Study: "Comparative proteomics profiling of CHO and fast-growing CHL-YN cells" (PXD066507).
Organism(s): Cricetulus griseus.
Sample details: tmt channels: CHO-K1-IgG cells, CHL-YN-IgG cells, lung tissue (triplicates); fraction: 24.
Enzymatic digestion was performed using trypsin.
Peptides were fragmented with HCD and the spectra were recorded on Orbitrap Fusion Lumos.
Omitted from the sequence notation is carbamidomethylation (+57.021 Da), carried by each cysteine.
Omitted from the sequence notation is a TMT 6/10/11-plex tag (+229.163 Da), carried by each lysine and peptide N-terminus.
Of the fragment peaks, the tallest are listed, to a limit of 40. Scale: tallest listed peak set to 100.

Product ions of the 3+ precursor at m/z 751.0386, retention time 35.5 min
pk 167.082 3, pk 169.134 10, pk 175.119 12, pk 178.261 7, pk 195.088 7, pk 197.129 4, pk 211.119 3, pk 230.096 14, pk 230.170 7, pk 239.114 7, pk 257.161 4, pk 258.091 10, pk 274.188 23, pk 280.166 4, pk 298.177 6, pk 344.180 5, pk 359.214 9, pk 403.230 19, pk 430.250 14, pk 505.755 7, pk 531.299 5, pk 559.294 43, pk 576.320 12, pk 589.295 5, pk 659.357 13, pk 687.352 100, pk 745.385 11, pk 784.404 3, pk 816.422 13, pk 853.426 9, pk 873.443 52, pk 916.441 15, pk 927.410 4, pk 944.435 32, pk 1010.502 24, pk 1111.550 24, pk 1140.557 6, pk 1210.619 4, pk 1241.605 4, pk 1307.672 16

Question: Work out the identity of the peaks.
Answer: b_4 687.352 | y_9 873.443 | b_3 559.294 | b_6 944.435 | y_11 1111.550 | y_10 1010.502 | y_2 274.188 | y_3 403.230 | y_13 1307.672 | a_6 916.441 | b_2 430.250 | internal-PC-28 230.096 | a_4 659.357 | y_8 816.422 | y_1 175.119 | y_7 745.385 | internal-PV-28 169.134 | internal-PC 258.091 | b_1 359.214 | y_10^2 505.755 | internal-TH 239.114 | tag ion 230.170 | internal-HG 195.088 | b_8 1140.557 | internal-PVT 298.177 | a_3 531.299 | y_5 589.295 | y_12 1210.619 | internal-PV 197.129 | y_2-17 257.161 | internal-PVT-18 280.166 | b_9 1241.605 | b_6-17 927.410 | internal-TH-28 211.119 | b_5 784.404

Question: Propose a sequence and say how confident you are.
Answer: EAEQPCPVTHGAGVADEVR, very high, 99%

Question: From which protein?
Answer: Opioid growth factor receptor (Ogfr, A0A8C2MI17), residues 405 to 423.

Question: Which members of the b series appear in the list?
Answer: b1, b2, b3, b4, b5, b6, b8 and b9.

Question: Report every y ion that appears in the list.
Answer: y1, y2, y3, y5, y7, y8, y9, y10, y11, y12 and y13.